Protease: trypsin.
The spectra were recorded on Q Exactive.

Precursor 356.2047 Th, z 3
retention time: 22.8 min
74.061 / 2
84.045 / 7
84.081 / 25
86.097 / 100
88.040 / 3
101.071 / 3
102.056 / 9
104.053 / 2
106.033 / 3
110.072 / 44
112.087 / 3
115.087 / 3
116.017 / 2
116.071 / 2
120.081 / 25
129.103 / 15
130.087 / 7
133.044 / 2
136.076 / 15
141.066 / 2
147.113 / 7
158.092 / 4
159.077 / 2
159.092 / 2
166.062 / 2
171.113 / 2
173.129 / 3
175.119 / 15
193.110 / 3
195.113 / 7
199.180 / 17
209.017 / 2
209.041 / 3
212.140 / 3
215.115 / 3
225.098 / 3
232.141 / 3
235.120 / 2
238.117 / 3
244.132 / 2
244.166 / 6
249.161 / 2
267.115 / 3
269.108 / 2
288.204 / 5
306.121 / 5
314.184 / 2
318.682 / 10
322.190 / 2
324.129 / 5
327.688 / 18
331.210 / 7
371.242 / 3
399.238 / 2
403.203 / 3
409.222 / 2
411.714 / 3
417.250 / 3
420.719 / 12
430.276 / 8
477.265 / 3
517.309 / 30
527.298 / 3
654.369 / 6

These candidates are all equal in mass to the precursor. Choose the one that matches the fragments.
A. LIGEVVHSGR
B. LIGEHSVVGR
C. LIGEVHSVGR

B, i.e. LIGEHSVVGR. The matched b and y ions number 6 for A, 9 for B and 7 for C.

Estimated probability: 0.99
Explained peaks: 84.045 [Imm-E-18], 86.097 [Imm-L/I], 102.056 [Imm-E], 110.072 [Imm-H], 112.087 [Imm-R-17], 158.092 [y(1)-17], 171.113 [IG internal], 175.119 [y(1)], 199.180 [a(2)], 215.115 [y(2)-17], 225.098 [HS internal], 232.141 [y(2)], 306.121 [GEH-18 internal], 314.184 [y(3)-17], 318.682 [y(6)-18^2+], 324.129 [GEH internal], 327.688 [y(6)^2+], 331.210 [y(3)], 411.714 [y(8)-18^2+], 420.719 [y(8)^2+], 430.276 [y(4)], 477.265 [y(9)^2+], 517.309 [y(5)], 654.369 [y(6)]